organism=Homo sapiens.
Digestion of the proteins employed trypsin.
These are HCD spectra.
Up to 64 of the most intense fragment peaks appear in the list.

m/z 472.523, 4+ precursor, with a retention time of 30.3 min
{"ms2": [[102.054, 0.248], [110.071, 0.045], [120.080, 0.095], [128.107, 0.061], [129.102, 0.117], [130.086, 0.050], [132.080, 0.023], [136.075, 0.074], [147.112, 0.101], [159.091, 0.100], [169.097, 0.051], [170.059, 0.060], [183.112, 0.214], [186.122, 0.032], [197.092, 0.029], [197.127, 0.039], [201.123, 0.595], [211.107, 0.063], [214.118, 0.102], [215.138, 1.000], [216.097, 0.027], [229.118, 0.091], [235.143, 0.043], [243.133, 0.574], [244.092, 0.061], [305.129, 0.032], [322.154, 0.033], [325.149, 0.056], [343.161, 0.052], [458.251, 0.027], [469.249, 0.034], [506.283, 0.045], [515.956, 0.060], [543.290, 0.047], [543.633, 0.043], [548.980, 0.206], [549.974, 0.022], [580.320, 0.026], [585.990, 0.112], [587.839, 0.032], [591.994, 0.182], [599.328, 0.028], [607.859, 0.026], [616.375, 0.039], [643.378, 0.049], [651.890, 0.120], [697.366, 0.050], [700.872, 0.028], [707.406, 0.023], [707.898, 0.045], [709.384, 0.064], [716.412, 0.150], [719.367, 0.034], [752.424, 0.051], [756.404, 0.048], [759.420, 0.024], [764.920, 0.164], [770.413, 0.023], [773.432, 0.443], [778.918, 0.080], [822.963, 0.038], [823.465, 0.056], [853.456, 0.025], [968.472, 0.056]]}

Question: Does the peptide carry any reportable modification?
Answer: No modification to report.

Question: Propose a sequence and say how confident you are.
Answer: LEVNEAELLRRRNFK (secure)

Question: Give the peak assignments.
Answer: 147.11 (y(1)+); 616.38 (y(9)++); 651.89 (y(10)++); 716.41 (y(11)++); 773.43 (y(12)++); 515.96 (y(12)+++); 822.96 (y(13)++); 548.98 (y(13)+++); 591.99 (y(14)+++); 243.13 (b(2)+); 129.10 (y(1)-H2O+); 130.09 (y(1)-NH3+); 607.86 (y(9)-NH3++); 643.38 (y(10)-NH3++); 707.41 (y(11)-H2O++); 707.90 (y(11)-NH3++); 764.92 (y(12)-NH3++); 215.14 (a(2)+); 186.12 (int(VN-CO)); 201.12 (int(EV-CO)); 211.11 (int(EV-H2O)); 214.12 (int(VN)); 216.10 (int(NE-CO)); 229.12 (int(EV)); 244.09 (int(NE)); 325.15 (int(EVN-H2O)); 343.16 (int(EVN)); 102.05 (imm. E); 120.08 (imm. F); 823.47 (y(13)++ M+1)

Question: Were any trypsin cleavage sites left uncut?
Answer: 3, after R10, R11 and R12.

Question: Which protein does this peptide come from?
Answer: Caveolae-associated protein 1 (CAVIN1, Q6NZI2), residues 138 to 152.

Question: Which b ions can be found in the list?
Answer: b2.

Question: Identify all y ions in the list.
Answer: y1, y9, y10, y11, y12, y13 and y14.